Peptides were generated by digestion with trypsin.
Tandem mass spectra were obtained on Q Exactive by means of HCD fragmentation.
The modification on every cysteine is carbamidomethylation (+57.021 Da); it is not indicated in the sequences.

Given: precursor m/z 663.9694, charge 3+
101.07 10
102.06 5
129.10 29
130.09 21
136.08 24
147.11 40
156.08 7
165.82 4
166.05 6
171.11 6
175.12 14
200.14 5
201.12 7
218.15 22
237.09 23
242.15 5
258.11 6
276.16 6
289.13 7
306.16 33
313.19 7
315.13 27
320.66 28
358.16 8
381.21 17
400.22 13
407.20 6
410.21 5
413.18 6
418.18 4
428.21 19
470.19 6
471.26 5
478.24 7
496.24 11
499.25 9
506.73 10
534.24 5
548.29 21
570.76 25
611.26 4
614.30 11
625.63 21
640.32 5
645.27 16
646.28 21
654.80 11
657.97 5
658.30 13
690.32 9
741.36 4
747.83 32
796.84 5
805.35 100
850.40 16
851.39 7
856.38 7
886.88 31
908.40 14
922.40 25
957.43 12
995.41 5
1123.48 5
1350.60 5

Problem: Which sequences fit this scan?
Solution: DRRPDNEEQPAADDYAK - very strong, 99%

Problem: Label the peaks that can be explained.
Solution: 101.07 [Q immonium] | 102.06 [E immonium] | 129.10 [y1-H2O] | 130.09 [y1-NH3] | 136.08 [Y immonium] | 147.11 [y1] | 200.14 [y2-H2O] | 201.12 [y2-NH3] | 218.15 [y2] | 258.11 [int EQ] | 320.66 [b5++] | 381.21 [y3] | 470.19 [int PAADD] | 496.24 [y4] | 506.73 [b8++] | 570.76 [b9++] | 611.26 [y5] | 625.63 [y16+++] | 640.32 [b5] | 646.28 [b11-NH3++] | 654.80 [b11++] | 657.97 [parent-H2O+++] | 658.30 [parent-NH3+++] | 690.32 [b12++] | 747.83 [b13++] | 796.84 [b14-NH3++] | 805.35 [b14++] | 850.40 [y8] | 886.88 [b15++] | 922.40 [b16++] | 995.41 [b8-NH3] | 1123.48 [b9-NH3]